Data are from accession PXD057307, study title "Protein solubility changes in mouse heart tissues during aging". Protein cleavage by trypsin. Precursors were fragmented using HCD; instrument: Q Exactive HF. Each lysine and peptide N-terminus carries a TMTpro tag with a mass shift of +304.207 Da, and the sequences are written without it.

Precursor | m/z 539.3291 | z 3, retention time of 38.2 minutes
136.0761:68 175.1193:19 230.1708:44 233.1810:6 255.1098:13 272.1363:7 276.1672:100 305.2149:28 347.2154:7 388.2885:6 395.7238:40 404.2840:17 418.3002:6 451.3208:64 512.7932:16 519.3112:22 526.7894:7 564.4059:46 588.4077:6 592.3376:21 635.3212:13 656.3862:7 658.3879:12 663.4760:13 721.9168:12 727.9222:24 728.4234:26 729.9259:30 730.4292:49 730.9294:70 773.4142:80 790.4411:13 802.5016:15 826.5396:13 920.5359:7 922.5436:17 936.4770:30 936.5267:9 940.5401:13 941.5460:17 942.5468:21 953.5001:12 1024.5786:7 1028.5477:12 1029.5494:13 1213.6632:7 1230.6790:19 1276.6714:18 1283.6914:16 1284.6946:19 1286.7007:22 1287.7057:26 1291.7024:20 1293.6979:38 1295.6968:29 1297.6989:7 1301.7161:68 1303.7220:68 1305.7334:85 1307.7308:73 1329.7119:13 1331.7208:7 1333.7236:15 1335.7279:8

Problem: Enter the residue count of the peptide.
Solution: 8 residues in total.

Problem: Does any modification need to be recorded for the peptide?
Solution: Negative.

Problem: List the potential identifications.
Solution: VDRDYVLK 99%

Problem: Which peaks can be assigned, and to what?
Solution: b4-NH3 (773.4142); Y immonium (136.0761); y1 (451.3208); y2 (564.4059); b4++ (395.7238); b5-NH3 (936.4770); whole tag (305.2149); b2 (519.3112); b1 (404.2840); y4 (826.5396); b4 (790.4411); y3 (663.4760); b5 (953.5001); b3-NH3 (658.3879); b6++ (526.7894)

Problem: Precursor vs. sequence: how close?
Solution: Since the calculated m/z is 539.3270, the error works out to +4.0 ppm.

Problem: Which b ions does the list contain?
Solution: b1, b2, b4, b5 and b6.